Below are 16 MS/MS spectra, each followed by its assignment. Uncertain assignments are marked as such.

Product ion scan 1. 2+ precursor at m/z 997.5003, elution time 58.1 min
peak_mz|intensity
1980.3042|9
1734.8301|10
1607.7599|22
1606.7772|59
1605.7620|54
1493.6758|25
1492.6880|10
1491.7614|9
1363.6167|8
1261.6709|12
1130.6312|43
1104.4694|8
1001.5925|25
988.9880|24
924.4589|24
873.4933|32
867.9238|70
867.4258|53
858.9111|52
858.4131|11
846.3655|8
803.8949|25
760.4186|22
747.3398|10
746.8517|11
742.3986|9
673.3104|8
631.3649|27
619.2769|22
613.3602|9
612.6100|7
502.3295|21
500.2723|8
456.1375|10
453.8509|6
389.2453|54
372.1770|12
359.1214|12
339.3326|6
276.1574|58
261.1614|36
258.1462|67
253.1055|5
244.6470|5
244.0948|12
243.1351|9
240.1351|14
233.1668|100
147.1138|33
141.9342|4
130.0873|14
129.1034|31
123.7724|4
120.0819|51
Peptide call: FIQDDNMEKLEEIIEK - 99%
Peak annotations: 120.0819 -> F immonium, 129.1034 -> y1-H2O, 130.0873 -> y1-NH3, 147.1138 -> y1, 233.1668 -> a2, 243.1351 -> internal LE, 244.0948 -> internal QD, 258.1462 -> y2-H2O, 261.1614 -> b2, 276.1574 -> y2, 359.1214 -> internal QDD, 372.1770 -> internal LEE, 389.2453 -> y3, 500.2723 -> internal EKLE, 502.3295 -> y4, 613.3602 -> y5-H2O, 619.2769 -> b5, 631.3649 -> y5, 673.3104 -> b11-H2O++, 742.3986 -> y6-H2O, 746.8517 -> b12++, 760.4186 -> y6, 846.3655 -> b7-H2O, 858.4131 -> y14-H2O++, 858.9111 -> y14-NH3++, 867.4258 -> y14++, 867.9238 -> y14++ iso1, 873.4933 -> y7, 924.4589 -> b15++, 988.9880 -> prec-NH3++, 1001.5925 -> y8, 1104.4694 -> b9-NH3, 1130.6312 -> y9, 1261.6709 -> y10, 1363.6167 -> b11, 1492.6880 -> b12, 1605.7620 -> b13, 1606.7772 -> b13 iso1

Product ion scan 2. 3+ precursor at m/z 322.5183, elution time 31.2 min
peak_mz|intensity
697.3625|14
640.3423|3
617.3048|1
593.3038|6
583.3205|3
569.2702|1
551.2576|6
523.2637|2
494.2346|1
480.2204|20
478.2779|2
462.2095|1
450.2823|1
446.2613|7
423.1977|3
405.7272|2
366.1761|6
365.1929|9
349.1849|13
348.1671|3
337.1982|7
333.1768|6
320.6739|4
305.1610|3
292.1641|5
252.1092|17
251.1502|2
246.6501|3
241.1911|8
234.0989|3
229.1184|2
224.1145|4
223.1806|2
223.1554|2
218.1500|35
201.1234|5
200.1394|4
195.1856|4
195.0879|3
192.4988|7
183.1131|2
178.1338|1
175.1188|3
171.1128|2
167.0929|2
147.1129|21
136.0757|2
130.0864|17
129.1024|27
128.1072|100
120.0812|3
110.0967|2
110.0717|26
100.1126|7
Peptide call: [Acetyl]-ILGGHLDAK - 99%
Peak annotations: 110.0717 -> H immonium, 128.1072 -> a1, 129.1024 -> y1-H2O, 130.0864 -> y1-NH3, 147.1129 -> y1, 167.0929 -> y3++, 171.1128 -> internal LG, 195.0879 -> internal GH, 200.1394 -> y2-H2O, 201.1234 -> y2-NH3, 218.1500 -> y2, 223.1554 -> internal HL-CO, 229.1184 -> internal LD, 241.1911 -> a2, 251.1502 -> internal HL, 252.1092 -> internal GGH, 292.1641 -> y5++, 320.6739 -> y6++, 333.1768 -> y3, 349.1849 -> y7++, 365.1929 -> internal LGGH, 366.1761 -> internal HLD, 405.7272 -> y8++, 423.1977 -> internal GHLD, 446.2613 -> y4, 583.3205 -> y5, 640.3423 -> y6, 697.3625 -> y7

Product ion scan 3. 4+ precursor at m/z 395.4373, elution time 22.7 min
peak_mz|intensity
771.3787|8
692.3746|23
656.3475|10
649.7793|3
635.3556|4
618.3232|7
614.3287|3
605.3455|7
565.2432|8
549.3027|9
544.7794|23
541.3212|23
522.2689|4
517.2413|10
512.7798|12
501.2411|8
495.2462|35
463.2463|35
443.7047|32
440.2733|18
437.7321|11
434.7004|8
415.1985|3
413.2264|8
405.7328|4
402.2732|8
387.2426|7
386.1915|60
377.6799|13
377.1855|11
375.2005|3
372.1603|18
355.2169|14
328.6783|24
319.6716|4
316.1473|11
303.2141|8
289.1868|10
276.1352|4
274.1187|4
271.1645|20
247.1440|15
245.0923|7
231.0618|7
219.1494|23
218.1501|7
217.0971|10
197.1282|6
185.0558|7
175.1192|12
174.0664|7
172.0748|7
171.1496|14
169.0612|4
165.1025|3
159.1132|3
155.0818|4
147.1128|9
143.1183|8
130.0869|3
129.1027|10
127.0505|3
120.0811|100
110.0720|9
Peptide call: VFQGNFDN[Deamidated]DTHRK - 99%
Peak annotations: 110.0720 -> H immonium, 120.0811 -> F immonium, 129.1027 -> y1-H2O, 130.0869 -> y1-NH3, 147.1128 -> y1, 219.1494 -> a2, 231.0618 -> internal DN[Deamidated], 247.1440 -> b2, 271.1645 -> y4++, 276.1352 -> internal FQ, 303.2141 -> y2, 319.6716 -> y5-H2O++, 328.6783 -> y5++, 375.2005 -> b3, 377.1855 -> y6-H2O++, 377.6799 -> y6-NH3++, 386.1915 -> y6++, 415.1985 -> b4-NH3, 434.7004 -> y7-H2O++, 440.2733 -> y3, 443.7047 -> y7++, 517.2413 -> y8++, 541.3212 -> y4, 656.3475 -> y5, 771.3787 -> y6

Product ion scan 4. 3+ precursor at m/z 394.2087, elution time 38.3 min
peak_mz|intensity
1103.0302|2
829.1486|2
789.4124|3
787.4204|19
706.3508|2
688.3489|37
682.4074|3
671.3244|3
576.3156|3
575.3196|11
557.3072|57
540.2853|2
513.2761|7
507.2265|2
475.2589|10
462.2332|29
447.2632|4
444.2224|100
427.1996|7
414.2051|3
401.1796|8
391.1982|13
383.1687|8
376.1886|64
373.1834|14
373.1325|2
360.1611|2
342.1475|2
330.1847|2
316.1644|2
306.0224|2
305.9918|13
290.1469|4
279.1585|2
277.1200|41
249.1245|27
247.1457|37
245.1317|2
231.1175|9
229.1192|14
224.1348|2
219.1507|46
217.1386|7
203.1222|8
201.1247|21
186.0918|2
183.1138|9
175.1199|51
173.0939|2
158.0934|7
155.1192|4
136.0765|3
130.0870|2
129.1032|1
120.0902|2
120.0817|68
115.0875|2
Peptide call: VFEVMLATDR - 99%
Peak annotations: 120.0817 -> F immonium, 158.0934 -> y1-NH3, 173.0939 -> internal AT, 175.1199 -> y1, 201.1247 -> internal EV-CO, 203.1222 -> internal VM-CO, 217.1386 -> internal ML-CO, 219.1507 -> a2, 229.1192 -> internal EV, 231.1175 -> internal VM, 245.1317 -> internal ML, 247.1457 -> b2, 249.1245 -> internal FE-CO, 277.1200 -> internal FE, 279.1585 -> y5-H2O++, 290.1469 -> y2, 342.1475 -> internal EVM-H2O, 360.1611 -> internal EVM, 373.1834 -> y3-H2O, 376.1886 -> b3, 391.1982 -> y3, 444.2224 -> y4-H2O, 447.2632 -> a4, 462.2332 -> y4, 475.2589 -> b4, 507.2265 -> internal FEVM, 557.3072 -> y5-H2O, 575.3196 -> y5, 688.3489 -> y6-H2O, 706.3508 -> y6, 787.4204 -> y7-H2O

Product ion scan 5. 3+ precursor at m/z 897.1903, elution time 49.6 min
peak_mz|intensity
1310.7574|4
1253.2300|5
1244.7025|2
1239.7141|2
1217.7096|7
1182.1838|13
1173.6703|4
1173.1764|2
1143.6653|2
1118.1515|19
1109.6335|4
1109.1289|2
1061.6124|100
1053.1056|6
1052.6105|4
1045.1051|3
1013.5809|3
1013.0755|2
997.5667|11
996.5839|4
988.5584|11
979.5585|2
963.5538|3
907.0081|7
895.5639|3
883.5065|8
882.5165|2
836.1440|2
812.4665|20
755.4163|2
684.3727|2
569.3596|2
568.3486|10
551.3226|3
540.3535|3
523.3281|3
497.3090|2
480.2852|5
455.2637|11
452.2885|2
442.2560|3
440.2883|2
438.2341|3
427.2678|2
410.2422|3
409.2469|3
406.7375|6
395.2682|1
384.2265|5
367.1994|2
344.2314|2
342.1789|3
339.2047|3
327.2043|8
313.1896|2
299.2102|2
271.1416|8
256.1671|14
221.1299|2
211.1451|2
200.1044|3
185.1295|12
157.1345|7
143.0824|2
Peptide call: ALAAQLPVLPRSEVTFLAPVTRPDK - 99%
Peak annotations: 143.0824 -> internal AA, 157.1345 -> a2, 185.1295 -> b2, 200.1044 -> internal AQ, 211.1451 -> internal LP, 256.1671 -> b3, 271.1416 -> internal AAQ, 299.2102 -> a4, 313.1896 -> internal AQL, 327.2043 -> b4, 339.2047 -> internal QLP, 384.2265 -> internal LAAQ, 406.7375 -> y7++, 410.2422 -> internal AQLP, 427.2678 -> a5, 438.2341 -> b5-NH3, 442.2560 -> y8++, 455.2637 -> b5, 540.3535 -> a6, 551.3226 -> b6-NH3, 568.3486 -> b6, 812.4665 -> y7, 883.5065 -> y8, 907.0081 -> y16++, 963.5538 -> y17++, 979.5585 -> y9-NH3, 996.5839 -> y9, 1013.0755 -> y18++, 1013.5809 -> y18++ iso1, 1052.6105 -> y19-H2O++, 1053.1056 -> y19-NH3++, 1061.6124 -> y19++, 1109.6335 -> y20-NH3++, 1118.1515 -> y20++, 1143.6653 -> y10, 1173.1764 -> y21-H2O++, 1173.6703 -> y21-NH3++, 1182.1838 -> y21++, 1217.7096 -> y22++, 1244.7025 -> y11, 1253.2300 -> y23++

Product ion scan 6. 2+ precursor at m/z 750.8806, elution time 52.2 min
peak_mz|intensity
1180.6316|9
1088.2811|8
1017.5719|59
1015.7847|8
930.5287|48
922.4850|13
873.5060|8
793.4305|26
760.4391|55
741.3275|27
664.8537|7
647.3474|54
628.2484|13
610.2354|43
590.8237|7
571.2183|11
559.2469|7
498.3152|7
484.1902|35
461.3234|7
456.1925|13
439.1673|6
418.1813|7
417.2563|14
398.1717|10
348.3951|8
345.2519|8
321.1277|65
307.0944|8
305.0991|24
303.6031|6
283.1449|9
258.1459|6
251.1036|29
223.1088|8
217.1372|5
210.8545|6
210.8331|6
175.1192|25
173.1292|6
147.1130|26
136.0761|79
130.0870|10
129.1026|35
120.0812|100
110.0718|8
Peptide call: [Acetyl]-MFYSGLLTEGGRK - 99%
Peak annotations: 120.0812 -> F immonium, 129.1026 -> y1-H2O, 130.0870 -> y1-NH3, 136.0761 -> Y immonium, 147.1130 -> y1, 223.1088 -> internal YS-CO, 251.1036 -> internal YS, 258.1459 -> internal SGL, 321.1277 -> b2, 398.1717 -> internal FYS, 417.2563 -> y4, 456.1925 -> a3, 484.1902 -> b3, 571.2183 -> b4, 590.8237 -> y11++, 610.2354 -> b5-H2O, 628.2484 -> b5, 647.3474 -> y6, 741.3275 -> b6, 760.4391 -> y7, 873.5060 -> y8, 930.5287 -> y9, 1017.5719 -> y10, 1180.6316 -> y11

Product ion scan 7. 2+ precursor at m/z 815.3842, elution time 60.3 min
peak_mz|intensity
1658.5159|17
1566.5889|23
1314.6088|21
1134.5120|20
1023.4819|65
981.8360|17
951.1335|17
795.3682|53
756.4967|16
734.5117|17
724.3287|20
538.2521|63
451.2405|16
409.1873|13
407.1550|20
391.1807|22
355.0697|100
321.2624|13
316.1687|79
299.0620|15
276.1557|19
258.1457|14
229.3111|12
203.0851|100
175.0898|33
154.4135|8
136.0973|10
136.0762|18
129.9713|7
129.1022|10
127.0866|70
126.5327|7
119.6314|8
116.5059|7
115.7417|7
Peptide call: AMLYQDIAWFDEK - 99%
Peak annotations: 129.1022 -> y1-H2O, 136.0762 -> Y immonium, 175.0898 -> a2, 203.0851 -> b2, 258.1457 -> y2-H2O, 276.1557 -> y2, 316.1687 -> b3, 391.1807 -> y3, 407.1550 -> internal YQD, 538.2521 -> y4, 724.3287 -> y5, 795.3682 -> y6, 1023.4819 -> y8, 1134.5120 -> y9-NH3, 1314.6088 -> y10

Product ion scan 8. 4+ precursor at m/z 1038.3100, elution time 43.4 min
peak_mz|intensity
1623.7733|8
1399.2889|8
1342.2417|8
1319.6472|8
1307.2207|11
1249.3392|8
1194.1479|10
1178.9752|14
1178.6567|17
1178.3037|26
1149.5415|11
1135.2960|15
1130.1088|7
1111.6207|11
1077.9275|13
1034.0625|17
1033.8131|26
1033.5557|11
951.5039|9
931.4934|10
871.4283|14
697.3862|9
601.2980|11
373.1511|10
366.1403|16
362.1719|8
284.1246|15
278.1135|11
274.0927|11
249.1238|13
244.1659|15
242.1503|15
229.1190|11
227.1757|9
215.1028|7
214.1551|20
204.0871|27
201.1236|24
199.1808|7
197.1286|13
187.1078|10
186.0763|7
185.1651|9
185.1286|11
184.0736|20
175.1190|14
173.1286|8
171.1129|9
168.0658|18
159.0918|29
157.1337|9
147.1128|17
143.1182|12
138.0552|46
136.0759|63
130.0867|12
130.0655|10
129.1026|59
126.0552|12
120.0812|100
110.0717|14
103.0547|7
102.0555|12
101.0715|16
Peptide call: QLYNVEATSYALLALLQLKDFDFVPPVVRWLNEQR isolated at M+1 - 40%; else QLYNVEATSYALLALLQ[Deamidated]LKDFDFVPPVVRWLNEQR - 15%; else something unlisted - 45%
Deamidation and a 13C precursor both add about 1 Da.
Peak annotations for the leading candidate: 101.0715 -> a1, 102.0555 -> E immonium, 120.0812 -> F immonium, 136.0759 -> Y immonium, 159.0918 -> W immonium, 175.1190 -> y1, 214.1551 -> a2, 242.1503 -> b2, 362.1719 -> internal DFV, 601.2980 -> b5-NH3, 697.3862 -> y11++, 951.5039 -> y15++, 1033.5557 -> prec-H2O++++, 1033.8131 -> prec-NH3++++, 1034.0625 -> prec-NH3++++ iso1, 1342.2417 -> y22++

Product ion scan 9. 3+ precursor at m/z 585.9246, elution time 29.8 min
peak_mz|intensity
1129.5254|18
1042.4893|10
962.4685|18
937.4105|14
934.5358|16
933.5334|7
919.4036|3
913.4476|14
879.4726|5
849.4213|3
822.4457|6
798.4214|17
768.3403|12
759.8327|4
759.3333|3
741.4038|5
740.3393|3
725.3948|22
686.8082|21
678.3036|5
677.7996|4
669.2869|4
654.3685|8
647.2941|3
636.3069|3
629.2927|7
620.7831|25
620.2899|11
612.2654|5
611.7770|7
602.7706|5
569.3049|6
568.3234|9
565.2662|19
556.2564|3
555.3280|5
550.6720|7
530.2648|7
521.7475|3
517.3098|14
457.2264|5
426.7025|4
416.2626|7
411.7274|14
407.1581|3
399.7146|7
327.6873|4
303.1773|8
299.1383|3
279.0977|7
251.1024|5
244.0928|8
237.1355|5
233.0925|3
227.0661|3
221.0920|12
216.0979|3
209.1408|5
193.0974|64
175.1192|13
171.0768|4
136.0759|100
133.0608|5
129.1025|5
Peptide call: GYYN[Deamidated]QSEDGSHTLQR - 95%; else GYYNQ[Deamidated]SEDGSHTLQR - 5%
Same sequence; the site is what is uncertain.
Peak annotations for the leading candidate: 136.0759 -> Y immonium, 175.1192 -> y1, 193.0974 -> a2, 216.0979 -> internal QS, 221.0920 -> b2, 244.0928 -> internal N[Deamidated]Q, 251.1024 -> internal YN[Deamidated]-CO, 279.0977 -> internal YN[Deamidated], 303.1773 -> y2, 327.6873 -> y5++, 399.7146 -> y7++, 407.1581 -> internal YN[Deamidated]Q, 416.2626 -> y3, 457.2264 -> y8++, 517.3098 -> y4, 521.7475 -> y9++, 556.2564 -> y10-H2O++, 565.2662 -> y10++, 620.2899 -> y11-H2O++, 620.7831 -> y11-NH3++, 629.2927 -> y11++, 654.3685 -> y5, 677.7996 -> y12-H2O++, 678.3036 -> y12-H2O++ iso1, 686.8082 -> y12++, 741.4038 -> y6, 759.3333 -> y13-H2O++, 759.8327 -> y13-NH3++, 768.3403 -> y13++, 798.4214 -> y7, 913.4476 -> y8, 1042.4893 -> y9, 1129.5254 -> y10

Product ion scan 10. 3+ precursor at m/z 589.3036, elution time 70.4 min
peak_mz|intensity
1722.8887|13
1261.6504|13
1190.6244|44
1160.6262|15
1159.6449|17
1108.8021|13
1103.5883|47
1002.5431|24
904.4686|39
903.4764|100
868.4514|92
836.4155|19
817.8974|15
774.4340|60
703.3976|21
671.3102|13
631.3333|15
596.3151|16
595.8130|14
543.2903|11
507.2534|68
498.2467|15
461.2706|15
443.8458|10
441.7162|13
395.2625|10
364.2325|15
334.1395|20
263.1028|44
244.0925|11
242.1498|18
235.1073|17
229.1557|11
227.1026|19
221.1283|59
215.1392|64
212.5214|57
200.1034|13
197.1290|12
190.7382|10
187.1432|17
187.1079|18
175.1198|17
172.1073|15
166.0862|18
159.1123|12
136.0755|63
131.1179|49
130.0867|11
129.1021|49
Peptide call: LQDFASTVEALEEGKK isolated at M+1 - 90%
Peak annotations: 129.1021 -> y1-H2O, 130.0867 -> y1-NH3, 242.1498 -> b2, 334.1395 -> internal DFA, 461.2706 -> y4, 543.2903 -> y10-H2O++, 595.8130 -> y11++, 596.3151 -> y11++ iso1, 631.3333 -> y12++, 703.3976 -> y6, 774.4340 -> y7, 817.8974 -> y15-NH3++, 903.4764 -> y8, 1002.5431 -> y9, 1103.5883 -> y10, 1190.6244 -> y11, 1261.6504 -> y12

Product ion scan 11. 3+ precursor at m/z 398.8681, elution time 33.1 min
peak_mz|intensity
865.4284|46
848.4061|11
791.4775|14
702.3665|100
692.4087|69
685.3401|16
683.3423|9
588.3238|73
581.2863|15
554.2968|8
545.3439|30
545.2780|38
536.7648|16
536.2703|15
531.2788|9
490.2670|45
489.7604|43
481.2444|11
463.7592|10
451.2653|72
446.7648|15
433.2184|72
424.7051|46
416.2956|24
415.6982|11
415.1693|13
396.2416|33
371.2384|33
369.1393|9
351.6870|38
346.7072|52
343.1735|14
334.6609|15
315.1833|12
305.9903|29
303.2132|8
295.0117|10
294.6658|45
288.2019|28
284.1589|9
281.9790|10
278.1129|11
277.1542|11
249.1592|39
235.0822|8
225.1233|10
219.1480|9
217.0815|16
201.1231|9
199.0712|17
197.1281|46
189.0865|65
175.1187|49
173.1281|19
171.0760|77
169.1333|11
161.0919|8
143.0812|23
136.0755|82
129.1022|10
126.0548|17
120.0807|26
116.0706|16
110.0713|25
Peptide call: [Acetyl]-SSLYNHYLR - 99%
Peak annotations: 110.0713 -> H immonium, 136.0755 -> Y immonium, 173.1281 -> internal SL-CO, 175.1187 -> y1, 189.0865 -> a2, 199.0712 -> b2-H2O, 201.1231 -> internal SL, 217.0815 -> b2, 249.1592 -> internal LY-CO, 277.1542 -> internal LY, 278.1129 -> internal YN, 288.2019 -> y2, 294.6658 -> y4++, 343.1735 -> y5-NH3++, 351.6870 -> y5++, 415.1693 -> internal YNH, 424.7051 -> y6-NH3++, 433.2184 -> y6++, 451.2653 -> y3, 481.2444 -> y7-NH3++, 489.7604 -> y7++, 588.3238 -> y4, 685.3401 -> y5-NH3, 702.3665 -> y5, 848.4061 -> y6-NH3, 865.4284 -> y6

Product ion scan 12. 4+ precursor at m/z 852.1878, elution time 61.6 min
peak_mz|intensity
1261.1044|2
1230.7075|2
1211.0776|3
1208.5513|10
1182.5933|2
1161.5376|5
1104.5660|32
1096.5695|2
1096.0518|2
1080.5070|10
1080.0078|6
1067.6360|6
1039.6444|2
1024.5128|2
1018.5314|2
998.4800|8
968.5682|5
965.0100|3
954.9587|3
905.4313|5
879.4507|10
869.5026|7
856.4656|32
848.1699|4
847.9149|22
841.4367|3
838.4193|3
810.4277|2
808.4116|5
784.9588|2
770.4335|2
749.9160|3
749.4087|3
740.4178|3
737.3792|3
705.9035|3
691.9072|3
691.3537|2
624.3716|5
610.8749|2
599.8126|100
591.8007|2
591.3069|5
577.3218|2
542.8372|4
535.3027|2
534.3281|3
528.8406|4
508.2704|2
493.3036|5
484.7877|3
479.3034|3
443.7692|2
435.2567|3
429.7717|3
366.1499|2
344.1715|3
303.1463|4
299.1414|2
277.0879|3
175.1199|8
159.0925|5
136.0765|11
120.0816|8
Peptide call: YTRRPLVVVYYSVDFSFDYRAATQFWR - 99%
Peak annotations: 120.0816 -> F immonium, 136.0765 -> Y immonium, 159.0925 -> W immonium, 175.1199 -> y1, 344.1715 -> y2-NH3, 435.2567 -> b7-NH3++, 443.7692 -> b7++, 484.7877 -> b8-NH3++, 493.3036 -> b8++, 508.2704 -> y3, 534.3281 -> b9-NH3++, 542.8372 -> b9++, 577.3218 -> b4, 591.3069 -> y9-NH3++, 599.8126 -> y9++, 624.3716 -> b10++, 705.9035 -> b11++, 737.3792 -> y5, 740.4178 -> b12-H2O++, 749.4087 -> b12++, 749.9160 -> b12++ iso1, 770.4335 -> b6-NH3, 808.4116 -> y6, 847.9149 -> y13++, 856.4656 -> b14++, 869.5026 -> b7-NH3, 879.4507 -> y7, 905.4313 -> y14++, 954.9587 -> y15++, 965.0100 -> b16-NH3++, 968.5682 -> b8-NH3, 998.4800 -> y16++, 1018.5314 -> y8-NH3, 1067.6360 -> b9-NH3, 1080.0078 -> y17++, 1080.5070 -> y17++ iso1, 1096.0518 -> b18-NH3++, 1104.5660 -> b18++, 1161.5376 -> y18++, 1211.0776 -> y19++, 1230.7075 -> b10-NH3

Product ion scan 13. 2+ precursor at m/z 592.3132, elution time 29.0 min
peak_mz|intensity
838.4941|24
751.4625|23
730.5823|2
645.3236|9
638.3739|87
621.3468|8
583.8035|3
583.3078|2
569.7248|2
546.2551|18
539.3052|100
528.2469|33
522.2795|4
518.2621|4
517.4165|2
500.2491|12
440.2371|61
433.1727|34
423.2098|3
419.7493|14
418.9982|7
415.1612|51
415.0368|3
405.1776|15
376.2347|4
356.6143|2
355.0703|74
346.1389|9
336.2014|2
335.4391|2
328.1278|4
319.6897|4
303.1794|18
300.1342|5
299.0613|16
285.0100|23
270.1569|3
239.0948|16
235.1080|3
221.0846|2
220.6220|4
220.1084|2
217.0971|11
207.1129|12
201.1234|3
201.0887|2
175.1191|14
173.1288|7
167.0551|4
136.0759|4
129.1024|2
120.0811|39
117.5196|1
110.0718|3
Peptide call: [Gln->pyro-Glu]-QSFSLVVHQR - 99%
Peak annotations: 110.0718 -> H immonium, 120.0811 -> F immonium, 173.1288 -> internal SL-CO, 175.1191 -> y1, 201.1234 -> internal SL, 207.1129 -> internal SF-CO, 217.0971 -> internal SF-H2O, 235.1080 -> internal SF, 303.1794 -> y2, 319.6897 -> y5++, 328.1278 -> b3-H2O, 336.2014 -> internal VVH, 346.1389 -> b3, 376.2347 -> y6++, 405.1776 -> a4, 415.1612 -> b4-H2O, 419.7493 -> y7++, 423.2098 -> y3-NH3, 433.1727 -> b4, 440.2371 -> y3, 518.2621 -> a5, 522.2795 -> y4-NH3, 528.2469 -> b5-H2O, 539.3052 -> y4, 546.2551 -> b5, 583.3078 -> prec-H2O++, 583.8035 -> prec-NH3++, 621.3468 -> y5-NH3, 638.3739 -> y5, 645.3236 -> b6, 751.4625 -> y6, 838.4941 -> y7

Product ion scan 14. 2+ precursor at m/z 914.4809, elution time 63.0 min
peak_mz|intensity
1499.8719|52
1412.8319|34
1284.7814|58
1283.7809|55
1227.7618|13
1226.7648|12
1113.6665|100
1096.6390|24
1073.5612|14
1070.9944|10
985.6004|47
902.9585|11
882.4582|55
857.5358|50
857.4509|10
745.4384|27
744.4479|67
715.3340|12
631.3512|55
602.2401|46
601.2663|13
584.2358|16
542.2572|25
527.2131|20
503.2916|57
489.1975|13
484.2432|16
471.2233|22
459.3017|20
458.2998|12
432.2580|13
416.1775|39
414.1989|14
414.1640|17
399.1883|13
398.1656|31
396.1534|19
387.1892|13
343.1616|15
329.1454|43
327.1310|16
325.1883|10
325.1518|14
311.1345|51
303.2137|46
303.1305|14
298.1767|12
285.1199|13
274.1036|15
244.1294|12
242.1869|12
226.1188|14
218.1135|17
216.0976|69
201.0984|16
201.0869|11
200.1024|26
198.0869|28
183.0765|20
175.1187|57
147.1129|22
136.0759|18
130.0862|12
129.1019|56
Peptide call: [Carbamyl]-ASQSQGIQQLLQAEKR - 90%
Peak annotations: 175.1187 -> y1, 285.1199 -> internal SQS-H2O, 303.1305 -> internal SQS, 303.2137 -> y2, 311.1345 -> internal QAE-H2O, 329.1454 -> internal QAE, 432.2580 -> y3, 503.2916 -> y4, 527.2131 -> b5-H2O, 584.2358 -> b6-H2O, 631.3512 -> y5, 715.3340 -> b7, 857.4509 -> y15++

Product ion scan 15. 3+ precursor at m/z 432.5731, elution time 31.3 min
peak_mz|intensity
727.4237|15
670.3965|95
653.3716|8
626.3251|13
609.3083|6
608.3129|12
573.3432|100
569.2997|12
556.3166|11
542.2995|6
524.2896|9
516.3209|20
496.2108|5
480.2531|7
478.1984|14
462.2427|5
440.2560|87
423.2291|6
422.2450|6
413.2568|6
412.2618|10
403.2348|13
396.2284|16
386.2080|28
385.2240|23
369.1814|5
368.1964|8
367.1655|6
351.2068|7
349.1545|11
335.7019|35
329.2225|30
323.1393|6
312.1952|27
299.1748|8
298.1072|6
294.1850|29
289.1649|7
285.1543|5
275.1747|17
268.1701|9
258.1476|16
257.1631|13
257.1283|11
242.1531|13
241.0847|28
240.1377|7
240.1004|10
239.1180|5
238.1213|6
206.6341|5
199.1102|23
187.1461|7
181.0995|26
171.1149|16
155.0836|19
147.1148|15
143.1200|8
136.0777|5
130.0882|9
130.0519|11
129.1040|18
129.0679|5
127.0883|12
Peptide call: PTLQEGPGLQQK - 99%
Peak annotations: 127.0883 -> internal GP-CO, 129.1040 -> y1-H2O, 130.0882 -> y1-NH3, 147.1148 -> y1, 155.0836 -> internal GP, 171.1149 -> a2, 181.0995 -> b2-H2O, 199.1102 -> b2, 242.1531 -> internal LQ, 257.1283 -> internal QQ, 257.1631 -> y2-H2O, 258.1476 -> y2-NH3, 268.1701 -> internal PGL, 275.1747 -> y2, 294.1850 -> b3-H2O, 299.1748 -> internal GLQ, 312.1952 -> b3, 335.7019 -> y6++, 385.2240 -> y3-H2O, 386.2080 -> y3-NH3, 396.2284 -> internal PGLQ, 403.2348 -> y3, 412.2618 -> a4, 422.2450 -> b4-H2O, 423.2291 -> b4-NH3, 440.2560 -> b4, 516.3209 -> y4, 524.2896 -> internal PGLQQ, 556.3166 -> y5-NH3, 569.2997 -> b5, 573.3432 -> y5, 608.3129 -> b6-H2O, 626.3251 -> b6, 653.3716 -> y6-NH3, 670.3965 -> y6, 727.4237 -> y7

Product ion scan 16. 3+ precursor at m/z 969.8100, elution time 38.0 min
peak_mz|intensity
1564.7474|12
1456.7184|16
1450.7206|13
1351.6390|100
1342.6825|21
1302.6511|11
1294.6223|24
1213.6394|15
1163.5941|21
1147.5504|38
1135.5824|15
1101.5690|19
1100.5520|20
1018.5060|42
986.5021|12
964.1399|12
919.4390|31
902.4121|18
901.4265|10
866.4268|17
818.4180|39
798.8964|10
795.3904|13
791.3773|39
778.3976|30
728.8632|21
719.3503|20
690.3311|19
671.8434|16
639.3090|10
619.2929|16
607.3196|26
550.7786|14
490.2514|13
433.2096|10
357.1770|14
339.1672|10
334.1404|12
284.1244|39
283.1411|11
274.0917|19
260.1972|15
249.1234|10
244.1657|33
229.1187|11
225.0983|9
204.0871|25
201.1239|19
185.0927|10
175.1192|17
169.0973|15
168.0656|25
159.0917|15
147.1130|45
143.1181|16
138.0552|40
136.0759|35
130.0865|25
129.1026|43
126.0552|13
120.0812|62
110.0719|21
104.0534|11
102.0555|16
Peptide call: TSNPYRVPANLENVGFEVQTAEDDLK isolated at M+1 - 90%
Peak annotations: 102.0555 -> E immonium, 120.0812 -> F immonium, 129.1026 -> y1-H2O, 130.0865 -> y1-NH3, 136.0759 -> Y immonium, 147.1130 -> y1, 169.0973 -> internal PA, 201.1239 -> internal EV-CO, 229.1187 -> internal EV, 260.1972 -> y2, 283.1411 -> internal PAN, 334.1404 -> internal GFE, 339.1672 -> internal NLE-H2O, 357.1770 -> internal NLE, 433.2096 -> internal VGFE, 490.2514 -> y4, 550.7786 -> b10++, 607.3196 -> b11++, 619.2929 -> y5, 639.3090 -> internal PANLEN, 671.8434 -> b12++, 690.3311 -> y6, 719.3503 -> b6, 728.8632 -> b13++, 778.3976 -> b14++, 791.3773 -> y7, 818.4180 -> b7, 901.4265 -> y8-H2O, 902.4121 -> y8-NH3, 919.4390 -> y8, 986.5021 -> b9, 1018.5060 -> y9, 1100.5520 -> b10, 1147.5504 -> y10, 1163.5941 -> y21-H2O++, 1213.6394 -> b11, 1294.6223 -> y11, 1302.6511 -> y23++, 1342.6825 -> b12, 1351.6390 -> y12, 1450.7206 -> y13, 1456.7184 -> b13, 1564.7474 -> y14

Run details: Sample from Homo sapiens. enzyme=trypsin. Fragmentation was carried out by HCD.